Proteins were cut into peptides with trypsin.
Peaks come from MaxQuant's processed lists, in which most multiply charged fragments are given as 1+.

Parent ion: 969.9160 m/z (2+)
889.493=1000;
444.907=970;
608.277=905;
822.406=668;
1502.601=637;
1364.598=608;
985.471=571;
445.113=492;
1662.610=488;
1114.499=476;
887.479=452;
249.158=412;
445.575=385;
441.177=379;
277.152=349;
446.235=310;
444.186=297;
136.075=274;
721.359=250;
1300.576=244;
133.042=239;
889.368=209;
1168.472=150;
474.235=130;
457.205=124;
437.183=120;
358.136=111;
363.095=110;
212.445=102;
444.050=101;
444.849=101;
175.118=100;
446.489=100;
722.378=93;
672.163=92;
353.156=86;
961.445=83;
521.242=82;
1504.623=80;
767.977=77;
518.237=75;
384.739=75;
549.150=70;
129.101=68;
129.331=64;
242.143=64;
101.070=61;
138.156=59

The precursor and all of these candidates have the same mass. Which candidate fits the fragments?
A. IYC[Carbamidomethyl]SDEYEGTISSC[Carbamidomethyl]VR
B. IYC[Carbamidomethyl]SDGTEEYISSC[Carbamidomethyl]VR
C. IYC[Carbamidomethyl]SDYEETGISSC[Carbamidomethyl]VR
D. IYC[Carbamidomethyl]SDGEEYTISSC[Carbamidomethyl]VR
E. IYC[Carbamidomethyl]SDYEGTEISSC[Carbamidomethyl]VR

IYC[Carbamidomethyl]SDGEEYTISSC[Carbamidomethyl]VR, candidate D. How many b and y ions match? 8 for A, 7 for B, 7 for C, 10 for D and 7 for E.

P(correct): 99%
Peak labels:
133.04,imm. C(cam)
136.08,imm. Y
175.12,y1
249.16,a2
277.15,b2
363.10,internal C[Carbamidomethyl]SD
437.18,b3
521.24,y4
608.28,y5
721.36,y6
822.41,y7
985.47,y8
1114.50,y9
1300.58,y11